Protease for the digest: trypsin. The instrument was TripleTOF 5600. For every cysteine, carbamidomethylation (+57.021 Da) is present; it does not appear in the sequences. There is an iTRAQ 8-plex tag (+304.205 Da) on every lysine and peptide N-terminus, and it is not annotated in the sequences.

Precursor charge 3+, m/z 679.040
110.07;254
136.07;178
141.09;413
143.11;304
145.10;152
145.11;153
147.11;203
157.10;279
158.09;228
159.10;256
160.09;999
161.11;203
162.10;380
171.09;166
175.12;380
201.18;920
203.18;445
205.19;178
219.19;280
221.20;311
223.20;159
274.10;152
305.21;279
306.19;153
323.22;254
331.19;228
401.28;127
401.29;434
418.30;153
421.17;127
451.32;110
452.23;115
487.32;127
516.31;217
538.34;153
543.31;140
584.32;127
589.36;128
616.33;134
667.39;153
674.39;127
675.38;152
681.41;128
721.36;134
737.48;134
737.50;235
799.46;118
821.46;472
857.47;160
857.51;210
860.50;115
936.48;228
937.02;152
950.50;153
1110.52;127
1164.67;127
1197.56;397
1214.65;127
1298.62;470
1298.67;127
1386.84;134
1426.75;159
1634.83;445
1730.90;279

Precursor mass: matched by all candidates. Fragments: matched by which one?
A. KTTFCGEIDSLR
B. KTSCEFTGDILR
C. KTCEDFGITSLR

B = KTSCEFTGDILR. Looking at matched b and y ions, we get 4 for A, 13 for B and 5 for C.

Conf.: secure
Marked peaks:
y1-17 158.09
y1 175.12
internal TGD 274.10
y3 401.29
y4 516.31
b4(2+) 543.31
y6 674.39
b1 737.50
y7 821.46
y8 950.50
y9 1110.52
y10 1197.56
b5 1214.65
y11 1298.62
b9 1634.83
b10-17 1730.90